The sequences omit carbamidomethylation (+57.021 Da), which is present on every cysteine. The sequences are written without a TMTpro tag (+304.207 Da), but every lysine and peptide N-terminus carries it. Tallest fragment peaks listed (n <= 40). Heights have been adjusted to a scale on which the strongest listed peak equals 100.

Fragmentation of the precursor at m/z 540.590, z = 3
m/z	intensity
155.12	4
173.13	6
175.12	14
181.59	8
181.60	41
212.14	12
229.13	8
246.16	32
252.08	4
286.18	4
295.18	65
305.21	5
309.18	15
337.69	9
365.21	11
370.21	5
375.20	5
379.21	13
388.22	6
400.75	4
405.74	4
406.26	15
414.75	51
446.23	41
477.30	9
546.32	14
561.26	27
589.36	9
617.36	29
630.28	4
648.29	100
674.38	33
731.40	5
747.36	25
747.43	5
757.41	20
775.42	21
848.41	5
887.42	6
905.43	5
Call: TAS(ph)AGTVSDAEAR
Match probability: 99%
Mods: phosphorylation on S3 | Formula: C56[13C]7H108N17[15N]2O28P | Monoisotopic mass: 1618.7524 Da | Intensity explained: 57% | Cleavages seen: 11 of 12 | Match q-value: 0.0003 | Species: Mus musculus | Measured neutral mass: 1618.748 Da
Ions assigned:
155.12	4	?
173.13	6	?
175.12	14	y1
181.59	8	?
181.60	41	?
212.14	12	?
229.13	8	y2-NH3
246.16	32	y2
252.08	4	?
286.18	4	?
295.18	65	?
305.21	5	tag ion
309.18	15	?
337.69	9	?
365.21	11	?
370.21	5	?
375.20	5	y3
379.21	13	?
388.22	6	?
400.75	4	?
405.74	4	?
406.26	15	b1
414.75	51	?
446.23	41	y4
477.30	9	b2
546.32	14	b3-H3PO4
561.26	27	y5
589.36	9	?
617.36	29	b4-H3PO4
630.28	4	y6-H2O
648.29	100	y6
674.38	33	b5-H3PO4
731.40	5	?
747.36	25	y7
747.43	5	?
757.41	20	?
775.42	21	b6-H3PO4
848.41	5	y8
887.42	6	y9-H2O
905.43	5	y9

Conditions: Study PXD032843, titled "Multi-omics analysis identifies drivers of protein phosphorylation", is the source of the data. Organism(s): Mus musculus. Urea lysis, reduction/alkylation, Lys-C/trypsin digestion, TMT16plex (heart, kidney) or TMT11plex (liver) labelling with pooled reference channel, Fe-NTA phosphopeptide enrichment; nanoLC on Orbitrap Eclipse/Lumos, SPS-MS3, FAIMS. The sample: strain: Collaborative Cross strains (mixed in multiplex); material: heart; treatment: fasted 6 hours; extract: Fe-NTA phosphopeptide enrichment; multiplexed samples: male and female mice of 58 Collaborative Cross strains plus pooled reference. Protein cleavage by trypsin. Which fragmentation method? HCD.